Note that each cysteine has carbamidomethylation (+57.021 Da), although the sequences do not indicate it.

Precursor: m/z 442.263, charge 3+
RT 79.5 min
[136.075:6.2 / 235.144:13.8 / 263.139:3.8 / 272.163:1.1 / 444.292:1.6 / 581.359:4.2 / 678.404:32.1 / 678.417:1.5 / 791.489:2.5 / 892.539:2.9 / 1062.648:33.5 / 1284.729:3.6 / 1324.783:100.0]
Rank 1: YVGLTLPHVLGR, 99%
Chemical formula: C62H101N17O15; Explained intensity: 98%; Bond coverage: 6 of 11; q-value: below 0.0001; Precursor neutral mass: 1323.767 Da; Residues whose order the peaks leave open: Y1-V2, G3-L4, V9-R12
Ion assignments:
1324.783  parent+
1062.648  y10+
678.404  y6+
235.144  a2+
136.075  Imm-Y
581.359  y5+
263.139  b2+
892.539  y8+
791.489  y7+
444.292  y4+
272.163  internal GLT

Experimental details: This one is from Pseudomonas fluorescens. Cultures grown 24 h in BHI broth, pelleted; whole-cell lysates urea-denatured, cysteines alkylated with iodoacetamide, trypsin digested; nanoLC-MS/MS on TripleTOF 6600 with information-dependent acquisition, ProteinPilot search against UniProt P. fluorescens. Conditions of this sample: material: cells; medium: BHI broth; time: 24 h growth; extract: whole-cell lysate, tryptic digest. The peptides result from digestion with trypsin. The experiment used TripleTOF 6600 as its mass spectrometer.